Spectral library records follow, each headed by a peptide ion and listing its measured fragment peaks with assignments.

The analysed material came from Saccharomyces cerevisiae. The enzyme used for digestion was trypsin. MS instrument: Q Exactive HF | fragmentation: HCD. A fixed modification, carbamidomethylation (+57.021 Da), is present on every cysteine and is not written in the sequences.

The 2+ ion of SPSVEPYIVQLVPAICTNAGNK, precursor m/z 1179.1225
    120.081	11
    129.102	13 y1-H2O
    133.086	46
    136.076	14 Imm-Y
    157.097	13 a2
    177.112	13
    185.092	19 b2
    212.103	10
    228.135	10 internal-VQ
    254.115	18 b3-H2O
    261.124	20 internal-PY
    272.125	12 b3
    284.162	13 internal-PSV
    325.188	14
    341.220	16 internal-IVQ
    342.202	11
    343.198	12 a4
    353.182	20 b4-H2O
    371.193	12 b4
    374.209	22 internal-PYI
    386.204	10
    401.206	12
    413.202	14 internal-PSVE
    454.233	9
    472.243	10 a5
    473.280	11 internal-PYIV
    482.223	15 b5-H2O
    500.235	36 b5
    503.257	11 y5
    568.352	28
    601.339	10
    604.307	11 y6
    714.429	13
    764.335	18 y7
    1028.484	11 y10-NH3
    1045.510	100 y10
    1144.579	23 y11
    1257.661	13 y12
    1385.719	9 y13
    1484.789	12 y14
Assignment confidence: 90%

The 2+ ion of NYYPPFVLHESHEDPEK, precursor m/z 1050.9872
    129.103	5 y1-H2O
    136.076	16 Imm-Y
    147.113	5 y1
    175.119	5
    227.103	5 internal-PE
    250.119	27 a2
    278.114	24 b2
    342.180	4 internal-PPF
    373.209	30 y3
    423.167	5 b3-H2O
    441.178	22 b3
    441.250	6 internal-PPFV
    472.277	5
    473.284	20
    488.237	5 y4
    554.336	5 internal-PPFVL
    644.804	6
    757.851	7
    772.432	27
    782.375	11 y13^2
    820.437	4
    821.900	7 y14-H2O^2
    830.903	100 y14^2
    841.372	6 y7
    912.436	10 y15^2
    970.410	5 y8
    998.446	5
    1032.511	5
    1033.495	8
    1107.468	10 y9
    1173.570	6
    1191.553	7
    1193.569	4
    1220.552	10 y10
    1288.599	29
    1319.625	5 y11
    1563.746	15 y13
    1642.775	4 y14-H2O
    1660.798	34 y14
    1728.778	5 b14
Assignment confidence: 99%

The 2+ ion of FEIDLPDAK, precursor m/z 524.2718
    110.072	4
    120.081	100 Imm-F
    127.087	12
    129.103	10 y1-H2O
    130.087	4 y1-NH3
    136.076	7
    143.118	9
    147.113	7 y1
    159.092	5
    171.113	5
    173.129	4
    175.119	4
    186.091	10
    187.145	3
    200.140	10 y2-H2O
    201.124	6 y2-NH3
    213.087	6 internal-PD
    215.139	5
    218.150	28 y2
    229.118	6 internal-ID
    245.093	3
    249.124	63 a2
    274.155	9
    277.118	43 b2
    284.125	11 internal-PDA
    302.150	5
    333.179	4 y3
    342.203	3 internal-IDL
    412.219	6 y4-H2O
    430.230	57 y4
    462.268	6
    505.227	3 b4
    512.234	3
    543.314	29 y5
    561.336	5
    658.341	27 y6
    747.413	5
    771.425	39 y7
    882.454	4 y8-H2O
    900.468	10 y8
Assignment confidence: 99%

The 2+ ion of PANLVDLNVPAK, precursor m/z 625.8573
    110.072	8
    120.081	19
    129.103	16 y1-H2O
    130.086	8 y1-NH3
    133.043	10
    136.076	11
    141.102	69 a2
    147.113	21 y1
    159.092	7
    169.097	59 b2
    173.129	8
    186.088	7 internal-AN
    200.140	14 y2-H2O
    201.123	8 y2-NH3
    211.144	6
    218.150	9 y2
    228.135	13 internal-NL
    272.176	14
    283.140	75 b3
    297.193	6 y3-H2O
    300.171	16
    308.106	10
    309.089	8
    315.203	100 y3
    324.228	10
    326.117	34
    327.203	6 internal-NLV
    343.162	11 internal-DLN
    368.230	22 a4
    396.224	26 b4
    414.278	8
    442.230	15 internal-NLVD
    450.272	6
    610.321	6 b6
    641.399	10 y6
    756.426	22 y7
    855.494	23 y8
    968.578	8 y9
    1082.621	12 y10
    1153.658	9 y11
Assignment confidence: 99%

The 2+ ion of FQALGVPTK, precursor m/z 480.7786
    104.053	6
    110.072	12
    120.081	100 Imm-F
    129.102	23 y1-H2O
    130.087	11 y1-NH3
    136.076	27
    147.113	19 y1
    157.134	10 internal-AL-CO
    159.092	10
    165.102	32
    173.129	5
    175.087	7
    175.120	6
    185.129	5 internal-AL
    185.165	6
    187.144	12
    191.118	6
    197.129	6 internal-VP
    199.108	6 internal-PT
    199.180	7
    221.092	9
    235.119	6
    242.081	5
    242.150	8 y5-H2O^2
    244.166	21
    248.161	8 y2
    249.160	13
    259.109	9 b2-NH3
    276.134	17 b2
    313.224	5
    327.203	6 y3-H2O
    343.161	10
    345.213	63 y3
    347.171	6 b3
    453.293	13
    494.311	5
    501.305	6 y5
    614.388	6 y6
    685.423	19 y7
    777.397	5
Assignment confidence: 99%